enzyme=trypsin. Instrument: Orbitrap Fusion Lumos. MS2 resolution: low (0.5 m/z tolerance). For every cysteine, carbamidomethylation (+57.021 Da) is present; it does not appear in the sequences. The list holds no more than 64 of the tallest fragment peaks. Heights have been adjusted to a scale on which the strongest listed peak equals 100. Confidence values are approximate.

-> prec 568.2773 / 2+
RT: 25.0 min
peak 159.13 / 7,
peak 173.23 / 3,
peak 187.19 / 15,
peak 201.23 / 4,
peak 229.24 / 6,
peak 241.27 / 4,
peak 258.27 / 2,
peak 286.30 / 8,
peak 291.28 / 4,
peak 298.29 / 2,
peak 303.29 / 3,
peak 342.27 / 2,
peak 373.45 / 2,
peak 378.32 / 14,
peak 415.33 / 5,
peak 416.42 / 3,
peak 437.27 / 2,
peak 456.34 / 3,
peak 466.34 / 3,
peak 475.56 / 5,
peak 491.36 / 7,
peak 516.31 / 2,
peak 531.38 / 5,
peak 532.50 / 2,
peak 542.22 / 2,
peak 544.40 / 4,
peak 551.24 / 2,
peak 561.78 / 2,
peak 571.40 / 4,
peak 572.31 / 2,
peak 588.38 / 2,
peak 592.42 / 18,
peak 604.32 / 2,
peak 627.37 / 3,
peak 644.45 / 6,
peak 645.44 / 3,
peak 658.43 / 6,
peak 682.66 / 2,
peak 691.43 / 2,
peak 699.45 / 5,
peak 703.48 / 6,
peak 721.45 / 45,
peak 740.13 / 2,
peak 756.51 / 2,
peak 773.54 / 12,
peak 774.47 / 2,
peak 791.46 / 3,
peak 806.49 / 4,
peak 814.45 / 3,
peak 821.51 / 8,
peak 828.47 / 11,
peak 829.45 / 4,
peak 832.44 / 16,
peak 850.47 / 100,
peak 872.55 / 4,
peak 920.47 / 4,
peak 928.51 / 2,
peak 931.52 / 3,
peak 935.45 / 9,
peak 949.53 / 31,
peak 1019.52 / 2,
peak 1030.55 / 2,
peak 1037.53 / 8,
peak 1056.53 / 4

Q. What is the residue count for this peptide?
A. Number of residues: 11.

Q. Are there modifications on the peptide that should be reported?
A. No.

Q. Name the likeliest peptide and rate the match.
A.
1. DAVEETISSGK: firm, 99%

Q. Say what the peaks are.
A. 850.47 (y8), 721.45 (y7), 949.53 (y9), 592.42 (y6), 832.44 (y8-H2O), 187.19 (b2), 378.32 (y4), 828.47 (b8-NH3), 286.30 (b3), 491.36 (y5), 159.13 (a2), 703.48 (y7-H2O), 415.33 (b4), 544.40 (b5), 291.28 (y3), 829.45 (b8-NH3 isotope), 627.37 (b6-H2O), 931.52 (y9-H2O), 516.31 (a5), 258.27 (a3)